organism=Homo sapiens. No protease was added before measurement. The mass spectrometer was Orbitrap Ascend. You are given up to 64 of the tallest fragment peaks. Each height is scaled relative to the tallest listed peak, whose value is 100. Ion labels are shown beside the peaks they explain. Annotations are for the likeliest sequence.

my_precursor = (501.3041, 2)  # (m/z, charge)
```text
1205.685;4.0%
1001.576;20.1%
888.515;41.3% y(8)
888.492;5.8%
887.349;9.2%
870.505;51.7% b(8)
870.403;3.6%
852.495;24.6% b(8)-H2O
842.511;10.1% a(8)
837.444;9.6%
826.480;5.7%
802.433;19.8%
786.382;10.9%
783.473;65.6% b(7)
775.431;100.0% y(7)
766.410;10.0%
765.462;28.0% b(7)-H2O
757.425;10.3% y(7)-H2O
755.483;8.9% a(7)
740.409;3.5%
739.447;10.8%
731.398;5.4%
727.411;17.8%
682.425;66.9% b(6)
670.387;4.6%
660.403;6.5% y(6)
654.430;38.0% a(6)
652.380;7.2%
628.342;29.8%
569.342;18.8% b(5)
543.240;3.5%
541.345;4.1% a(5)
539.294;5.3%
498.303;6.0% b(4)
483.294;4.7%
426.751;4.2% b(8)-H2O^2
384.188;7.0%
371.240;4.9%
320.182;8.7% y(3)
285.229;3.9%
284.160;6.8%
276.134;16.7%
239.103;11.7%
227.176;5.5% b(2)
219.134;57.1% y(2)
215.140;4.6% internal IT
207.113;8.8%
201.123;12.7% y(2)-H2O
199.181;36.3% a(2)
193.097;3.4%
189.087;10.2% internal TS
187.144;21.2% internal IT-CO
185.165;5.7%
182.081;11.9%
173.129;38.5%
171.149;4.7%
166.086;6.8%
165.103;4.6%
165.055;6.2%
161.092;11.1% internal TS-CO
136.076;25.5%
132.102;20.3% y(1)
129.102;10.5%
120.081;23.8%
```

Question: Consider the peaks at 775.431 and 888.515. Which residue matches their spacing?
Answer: The spacing comes out at 113.084. That corresponds to leucine or isoleucine (L/I), residue mass 113.084.

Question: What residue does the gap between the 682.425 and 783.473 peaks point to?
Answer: Taking the difference yields 101.048, in agreement with threonine (T), residue mass 101.048.

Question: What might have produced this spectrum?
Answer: IIDRAITSL
Est. probability: 85%
Could also be: LLDRALTSL (10%)
Leucine and isoleucine cannot be told apart here.

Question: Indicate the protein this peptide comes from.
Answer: Pre-mRNA-processing factor 6 (PRPF6, O94906), residues 486 to 494 (not unique: other genes encoding it, 1).